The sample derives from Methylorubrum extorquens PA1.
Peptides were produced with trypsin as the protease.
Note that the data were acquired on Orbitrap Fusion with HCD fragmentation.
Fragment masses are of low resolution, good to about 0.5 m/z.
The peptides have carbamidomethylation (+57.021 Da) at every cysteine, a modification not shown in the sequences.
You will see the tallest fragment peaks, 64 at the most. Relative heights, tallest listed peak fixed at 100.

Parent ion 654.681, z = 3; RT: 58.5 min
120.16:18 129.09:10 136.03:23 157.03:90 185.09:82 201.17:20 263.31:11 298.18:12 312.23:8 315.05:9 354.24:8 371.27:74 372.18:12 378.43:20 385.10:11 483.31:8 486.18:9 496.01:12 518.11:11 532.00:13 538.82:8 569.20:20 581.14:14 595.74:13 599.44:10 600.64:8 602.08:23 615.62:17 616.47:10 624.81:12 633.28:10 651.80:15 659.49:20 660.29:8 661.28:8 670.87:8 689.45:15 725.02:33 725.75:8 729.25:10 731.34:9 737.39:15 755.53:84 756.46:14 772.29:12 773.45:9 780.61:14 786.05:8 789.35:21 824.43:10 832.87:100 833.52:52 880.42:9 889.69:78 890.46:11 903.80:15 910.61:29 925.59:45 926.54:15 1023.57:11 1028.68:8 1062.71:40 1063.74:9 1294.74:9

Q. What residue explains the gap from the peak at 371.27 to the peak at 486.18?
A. The gap equals 114.91 and corresponds to aspartate (D), which has a residue mass of 115.03.

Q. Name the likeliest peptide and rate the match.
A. ALLSEAESVHGLPATDPVR, probability 99%

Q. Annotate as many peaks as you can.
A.
ion	m/z
a2 or y1-H2O	157.03
b2	185.09
b3	298.18
y3-NH3	354.24
y3	371.27
y3 13C	372.18
y7++	378.43
y4	486.18
y10++	532.00
b11-H2O++	538.82
y12++	624.81
y13++	689.45
y14++	725.02
y7-H2O	737.39
y7	755.53
y7 13C	756.46
y15++	789.35
y16++	832.87
y17++	889.69
y9	925.59
y9 13C	926.54
y10	1062.71
y10 13C	1063.74

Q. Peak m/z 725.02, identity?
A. m/z 725.02: y14++, the last 14 residues (AESVHGLPATDPVR), charge 2+.

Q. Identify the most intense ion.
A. m/z 832.87: y16++, the last 16 residues (SEAESVHGLPATDPVR), charge 2+.

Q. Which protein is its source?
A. DUF1611 domain-containing protein (KEC54_15075, A0AAX3W8Z9), residues 302 to 320; the same sequence is also encoded elsewhere (other genes: 1).

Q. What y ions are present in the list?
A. y3, y4, y7, y9, y10, y12, y13, y14, y15, y16 and y17.